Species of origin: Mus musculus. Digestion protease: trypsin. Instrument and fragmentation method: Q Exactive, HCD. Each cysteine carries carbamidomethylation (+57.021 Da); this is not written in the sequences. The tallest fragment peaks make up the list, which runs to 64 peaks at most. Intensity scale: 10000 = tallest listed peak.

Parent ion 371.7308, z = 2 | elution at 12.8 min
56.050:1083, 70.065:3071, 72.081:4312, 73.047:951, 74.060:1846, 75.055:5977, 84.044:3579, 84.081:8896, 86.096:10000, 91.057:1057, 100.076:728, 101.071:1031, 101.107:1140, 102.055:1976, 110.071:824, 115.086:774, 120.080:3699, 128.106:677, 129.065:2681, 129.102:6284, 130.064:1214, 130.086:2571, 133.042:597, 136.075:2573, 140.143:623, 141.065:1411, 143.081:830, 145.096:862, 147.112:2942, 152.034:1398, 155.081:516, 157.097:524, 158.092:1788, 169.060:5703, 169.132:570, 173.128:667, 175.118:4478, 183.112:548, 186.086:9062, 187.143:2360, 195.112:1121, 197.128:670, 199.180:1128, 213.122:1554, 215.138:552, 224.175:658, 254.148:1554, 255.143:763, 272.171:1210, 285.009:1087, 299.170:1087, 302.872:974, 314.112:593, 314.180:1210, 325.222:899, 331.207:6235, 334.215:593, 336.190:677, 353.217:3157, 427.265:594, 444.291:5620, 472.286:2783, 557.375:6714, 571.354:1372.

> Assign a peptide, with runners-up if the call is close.
1) GQLIGVR (fairly confident)

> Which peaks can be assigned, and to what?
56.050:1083 ?, 70.065:3071 ?, 72.081:4312 immonium V, 73.047:951 ?, 74.060:1846 ?, 75.055:5977 ?, 84.044:3579 immonium Q-NH3, 84.081:8896 ?, 86.096:10000 immonium L/I, 91.057:1057 ?, 100.076:728 ?, 101.071:1031 immonium Q, 101.107:1140 ?, 102.055:1976 ?, 110.071:824 ?, 115.086:774 ?, 120.080:3699 ?, 128.106:677 ?, 129.065:2681 ?, 129.102:6284 ?, 130.064:1214 ?, 130.086:2571 ?, 133.042:597 ?, 136.075:2573 ?, 140.143:623 ?, 141.065:1411 ?, 143.081:830 ?, 145.096:862 ?, 147.112:2942 ?, 152.034:1398 ?, 155.081:516 ?, 157.097:524 ?, 158.092:1788 a2, 169.060:5703 b2-NH3, 169.132:570 ?, 173.128:667 ?, 175.118:4478 y1, 183.112:548 ?, 186.086:9062 b2, 187.143:2360 ?, 195.112:1121 ?, 197.128:670 ?, 199.180:1128 ?, 213.122:1554 ?, 215.138:552 ?, 224.175:658 ?, 254.148:1554 ?, 255.143:763 ?, 272.171:1210 ?, 285.009:1087 ?, 299.170:1087 b3, 302.872:974 ?, 314.112:593 ?, 314.180:1210 y3-NH3, 325.222:899 ?, 331.207:6235 y3, 334.215:593 ?, 336.190:677 ?, 353.217:3157 ?, 427.265:594 y4-NH3, 444.291:5620 y4, 472.286:2783 ?, 557.375:6714 y5, 571.354:1372 ?.